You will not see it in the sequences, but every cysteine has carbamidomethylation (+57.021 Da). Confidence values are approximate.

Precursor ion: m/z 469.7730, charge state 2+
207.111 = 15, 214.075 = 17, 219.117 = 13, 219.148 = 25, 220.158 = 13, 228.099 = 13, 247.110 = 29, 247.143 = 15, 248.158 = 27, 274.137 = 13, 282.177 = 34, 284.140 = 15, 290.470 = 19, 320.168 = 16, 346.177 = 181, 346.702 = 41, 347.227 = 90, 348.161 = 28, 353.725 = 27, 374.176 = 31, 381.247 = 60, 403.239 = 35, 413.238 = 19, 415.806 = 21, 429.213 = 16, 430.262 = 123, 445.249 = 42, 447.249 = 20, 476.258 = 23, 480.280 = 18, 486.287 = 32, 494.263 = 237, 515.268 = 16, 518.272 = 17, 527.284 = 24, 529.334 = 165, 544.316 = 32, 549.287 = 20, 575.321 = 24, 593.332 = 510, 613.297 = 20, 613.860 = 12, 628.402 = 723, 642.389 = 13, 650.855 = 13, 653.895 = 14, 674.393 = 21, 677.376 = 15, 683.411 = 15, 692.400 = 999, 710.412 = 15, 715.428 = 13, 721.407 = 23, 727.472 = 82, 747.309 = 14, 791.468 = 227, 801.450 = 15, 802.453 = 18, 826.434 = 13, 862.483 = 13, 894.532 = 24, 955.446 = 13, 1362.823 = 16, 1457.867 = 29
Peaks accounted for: y2 +TK at 248.158, y3 +V at 347.227, y4 +M(ox) at 494.263, y5 +V at 593.332, y6 +V at 692.400, y6^2 at 346.702, y7 +V at 791.468, b2 +FV at 247.143, y4-64 at 430.262, y5-64 at 529.334, y5-18 at 575.321, y6-64 at 628.402, y6-18 at 674.393, y7-64 at 727.472, a2 at 219.148, internal VM(ox)-28 at 219.117, internal VM(ox) at 247.110, internal VVM(ox) at 346.177, internal M(ox)VT at 348.161, internal VVVM(ox) at 445.249
Rank 1: FVVVM(ox)VTK - secure
PTMs: oxidation on M5 | Cleavages seen: 6 of 7 | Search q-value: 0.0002 | Precursor neutral mass: 937.531 Da | Specificity: one end was not made by the enzyme | Residues the ladder does not order: T7-K8

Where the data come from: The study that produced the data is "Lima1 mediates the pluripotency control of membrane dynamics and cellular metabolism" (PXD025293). The sample was sourced from Mus musculus. The digest was prepared with trypsin. Spectra from timsTOF Pro. Multiply charged fragments may be listed at their singly charged m/z, since the data were charge-deconvoluted.